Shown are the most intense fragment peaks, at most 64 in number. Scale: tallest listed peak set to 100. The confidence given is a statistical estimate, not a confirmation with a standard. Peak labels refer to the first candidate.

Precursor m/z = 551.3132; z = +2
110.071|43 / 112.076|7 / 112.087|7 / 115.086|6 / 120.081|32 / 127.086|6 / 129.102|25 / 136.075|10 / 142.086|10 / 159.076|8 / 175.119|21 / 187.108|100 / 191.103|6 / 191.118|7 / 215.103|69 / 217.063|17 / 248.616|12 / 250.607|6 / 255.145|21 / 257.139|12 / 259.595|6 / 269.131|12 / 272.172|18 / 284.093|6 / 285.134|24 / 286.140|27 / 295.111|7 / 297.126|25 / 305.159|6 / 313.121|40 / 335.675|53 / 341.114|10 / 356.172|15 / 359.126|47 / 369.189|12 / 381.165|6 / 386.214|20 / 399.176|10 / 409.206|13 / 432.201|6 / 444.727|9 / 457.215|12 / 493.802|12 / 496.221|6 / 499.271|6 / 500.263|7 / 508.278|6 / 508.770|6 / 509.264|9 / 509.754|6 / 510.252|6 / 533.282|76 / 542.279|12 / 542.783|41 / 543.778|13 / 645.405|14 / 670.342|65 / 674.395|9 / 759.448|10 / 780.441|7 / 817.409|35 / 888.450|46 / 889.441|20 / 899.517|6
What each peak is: y1 +R = 175.119, y5 = 645.405, y6 +N = 759.448, y8 2+ +AR = 493.802, b4 = 457.215, b7 +PLL = 780.441, y2-NH3 = 305.159, a2 = 159.076, imm(R-NH3) = 112.087, imm(F) = 120.081
Suggested sequence: DARNPLLFR
Reliability: 90%
Elemental formula: C49H80N16O13 | Error: +2.5 ppm | Matched intensity: 11% | Bond coverage: 5 of 8 | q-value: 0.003 | Protein's organism: Homo sapiens | Precursor neutral mass: 1100.612 Da
Likely also present: DVAFHFNPR [z=2] - b2 = 215.103, y2 = 272.172, b3 = 286.140, y3 = 386.214, y4 = 533.282, y5 = 670.342, y6 = 817.409, y7 = 888.450

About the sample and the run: The sample was obtained from Homo sapiens. The sample: material: peripheral blood mononuclear cells; clinical group: acute myeloid leukemia; extract: HLA-bound peptides (immunoprecipitation). No protease was used to prepare these peptides. The data were collected using HCD fragmentation.